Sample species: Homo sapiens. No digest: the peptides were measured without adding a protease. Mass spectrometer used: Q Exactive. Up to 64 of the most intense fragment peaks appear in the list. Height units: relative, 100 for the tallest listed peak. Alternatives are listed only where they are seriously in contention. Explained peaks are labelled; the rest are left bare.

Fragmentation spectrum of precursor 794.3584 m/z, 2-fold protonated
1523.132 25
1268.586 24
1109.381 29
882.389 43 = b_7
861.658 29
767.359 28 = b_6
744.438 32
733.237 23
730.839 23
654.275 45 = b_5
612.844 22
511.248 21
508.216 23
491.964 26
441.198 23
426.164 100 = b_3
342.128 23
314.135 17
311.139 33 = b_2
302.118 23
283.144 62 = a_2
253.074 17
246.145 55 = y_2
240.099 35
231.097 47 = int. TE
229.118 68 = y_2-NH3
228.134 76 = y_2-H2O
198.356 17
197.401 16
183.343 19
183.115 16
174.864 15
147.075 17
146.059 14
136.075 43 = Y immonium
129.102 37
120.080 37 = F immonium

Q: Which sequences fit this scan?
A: FYDIDLDTETEQV, 0.99

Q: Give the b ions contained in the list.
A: b2, b3, b5, b6 and b7.

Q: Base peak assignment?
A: The peak at m/z 426.164 is b_3: the first 3 residues (FYD), charge 1+.

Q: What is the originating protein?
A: Monofunctional C1-tetrahydrofolate synthase, mitochondrial (MTHFD1L, Q6UB35), residues 962 to 974.